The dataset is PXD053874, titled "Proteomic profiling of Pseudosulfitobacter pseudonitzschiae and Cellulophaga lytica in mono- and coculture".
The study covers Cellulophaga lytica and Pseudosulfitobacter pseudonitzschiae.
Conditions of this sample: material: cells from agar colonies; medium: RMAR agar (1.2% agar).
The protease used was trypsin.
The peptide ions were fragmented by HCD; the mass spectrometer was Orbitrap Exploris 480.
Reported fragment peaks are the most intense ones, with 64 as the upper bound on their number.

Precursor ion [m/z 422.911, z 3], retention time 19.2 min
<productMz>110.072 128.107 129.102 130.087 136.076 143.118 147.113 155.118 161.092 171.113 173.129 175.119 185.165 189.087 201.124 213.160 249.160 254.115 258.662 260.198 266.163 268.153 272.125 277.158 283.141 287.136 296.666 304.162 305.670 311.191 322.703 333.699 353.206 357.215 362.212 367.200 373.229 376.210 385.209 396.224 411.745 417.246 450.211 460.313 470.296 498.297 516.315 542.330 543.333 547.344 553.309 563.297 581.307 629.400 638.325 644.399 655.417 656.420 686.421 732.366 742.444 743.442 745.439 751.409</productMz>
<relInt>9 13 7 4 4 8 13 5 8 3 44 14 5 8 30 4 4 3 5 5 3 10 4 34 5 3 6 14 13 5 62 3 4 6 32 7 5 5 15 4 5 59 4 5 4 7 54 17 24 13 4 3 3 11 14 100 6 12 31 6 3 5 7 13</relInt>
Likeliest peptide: HKDSIGLVIER
Confidence in the match: near certain
Also possible: none found
Calculated monoisotopic mass: 1265.7092 Da | Bonds covered: 7 of 10 | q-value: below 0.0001 | From protein: 3-hydroxyanthranilate 3,4-dioxygenase (nbaC, F0RFK7) | Residues: 100-110 | Species: Cellulophaga lytica
Fragment ions: 417.246 y3, 516.315 y4, 686.421 y6, 175.119 y1, 638.325 b6, 304.162 y2, 751.409 b7, 629.400 y5, 110.072 Imm-H, 498.297 y4-H2O, 367.200 b7-H2O²⁺, 376.210 b7²⁺, 258.662 y4²⁺, 450.211 b4-H2O, 553.309 a5, 287.136 y2-NH3, 581.307 b5, 563.297 b5-H2O, 266.163 b2
Probably co-isolated: VTPSSIIK (2+, m/z 422.76): 147.113 y1, 201.124 b2, 260.198 y2, 385.209 b4, 460.313 y4, 547.344 y5, 644.399 y6